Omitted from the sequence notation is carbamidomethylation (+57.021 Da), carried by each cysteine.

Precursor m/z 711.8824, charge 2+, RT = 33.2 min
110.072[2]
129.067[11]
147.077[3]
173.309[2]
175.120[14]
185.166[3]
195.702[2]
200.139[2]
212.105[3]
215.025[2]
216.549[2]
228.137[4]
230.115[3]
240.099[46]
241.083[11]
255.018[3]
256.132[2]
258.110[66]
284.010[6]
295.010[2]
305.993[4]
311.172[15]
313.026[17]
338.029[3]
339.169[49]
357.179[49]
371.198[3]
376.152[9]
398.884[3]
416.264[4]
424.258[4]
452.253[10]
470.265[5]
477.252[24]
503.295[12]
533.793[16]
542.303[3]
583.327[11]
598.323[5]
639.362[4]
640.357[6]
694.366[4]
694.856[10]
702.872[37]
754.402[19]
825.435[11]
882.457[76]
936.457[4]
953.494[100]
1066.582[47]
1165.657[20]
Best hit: EQVIAGANHSGAIR, 0.99
Modifications: none; Elemental formula: C59H99N21O20; Theoretical neutral mass: 1421.7375 Da; Protein: Paraneoplastic antigen Ma1 (PNMA1, Q8ND90); Protein positions: 292-305; Organism: Homo sapiens; Observed mass: 1421.750 Da; Residues the ladder does not order: E1-Q2, G11-I13
What each peak is:
ion	m/z
immonium H	110.07
internal AG	129.07
y1	175.12
internal QV-CO	200.14
internal QV	228.14
a2	230.12
b2-H2O	240.10
b2-NH3	241.08
b2	258.11
b3-H2O	339.17
b3	357.18
y4	416.26
b4-H2O	452.25
b4	470.27
y10(2+)	477.25
y5	503.30
y11(2+)	533.79
y12(2+)	583.33
b6	598.32
y6	640.36
p-H2O(2+)	702.87
y7	754.40
y8	825.44
y9	882.46
y10	953.49
y11	1066.58
y12	1165.66

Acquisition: Organism of origin: Homo sapiens. Fragmented using HCD.